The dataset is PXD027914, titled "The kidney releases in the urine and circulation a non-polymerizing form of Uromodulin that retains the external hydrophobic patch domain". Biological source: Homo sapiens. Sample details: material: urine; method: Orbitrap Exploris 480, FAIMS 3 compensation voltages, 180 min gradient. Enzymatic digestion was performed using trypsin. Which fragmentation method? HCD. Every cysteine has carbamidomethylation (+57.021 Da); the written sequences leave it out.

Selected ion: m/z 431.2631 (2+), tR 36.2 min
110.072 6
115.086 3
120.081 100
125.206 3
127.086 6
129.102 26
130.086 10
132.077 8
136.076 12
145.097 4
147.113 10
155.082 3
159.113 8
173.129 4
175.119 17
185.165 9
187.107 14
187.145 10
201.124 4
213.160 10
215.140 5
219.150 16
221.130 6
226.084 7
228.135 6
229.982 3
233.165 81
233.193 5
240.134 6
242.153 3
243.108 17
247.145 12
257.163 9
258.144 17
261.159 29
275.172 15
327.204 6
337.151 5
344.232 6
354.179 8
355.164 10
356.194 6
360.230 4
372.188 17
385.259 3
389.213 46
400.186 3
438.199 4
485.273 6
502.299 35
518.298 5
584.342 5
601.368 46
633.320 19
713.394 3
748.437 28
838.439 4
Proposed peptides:
  IFVINQK 99%
Modifications: none | Monoisotopic mass: 860.5120 Da | Error: -0.4 ppm | Share of listed intensity explained: 73% | Backbone bonds with an ion: 6 of 6 | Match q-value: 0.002 | Neutral mass: 860.512 Da | Specificity: one end was not made by the enzyme | Residues whose order the peaks leave open: none
What each peak is:
110.072 6 ?
115.086 3 ?
120.081 100 immonium F
125.206 3 ?
127.086 6 ?
129.102 26 y1-H2O
130.086 10 y1-NH3
132.077 8 ?
136.076 12 ?
145.097 4 ?
147.113 10 y1
155.082 3 ?
159.113 8 ?
173.129 4 ?
175.119 17 ?
185.165 9 int(VI-CO)
187.107 14 ?
187.145 10 ?
201.124 4 ?
213.160 10 int(VI)
215.140 5 ?
219.150 16 int(FV-CO)
221.130 6 ?
226.084 7 ?
228.135 6 int(IN)
229.982 3 ?
233.165 81 a2
233.193 5 ?
240.134 6 ?
242.153 3 ?
243.108 17 int(NQ)
247.145 12 int(FV)
257.163 9 y2-H2O
258.144 17 y2-NH3
261.159 29 b2
275.172 15 y2
327.204 6 int(VIN)
337.151 5 ?
344.232 6 ?
354.179 8 ?
355.164 10 ?
356.194 6 int(INQ)
360.230 4 b3
372.188 17 y3-NH3
385.259 3 ?
389.213 46 y3
400.186 3 ?
438.199 4 ?
485.273 6 y4-NH3
502.299 35 y4
518.298 5 ?
584.342 5 y5-NH3
601.368 46 y5
633.320 19 ?
713.394 3 ?
748.437 28 y6
838.439 4 ?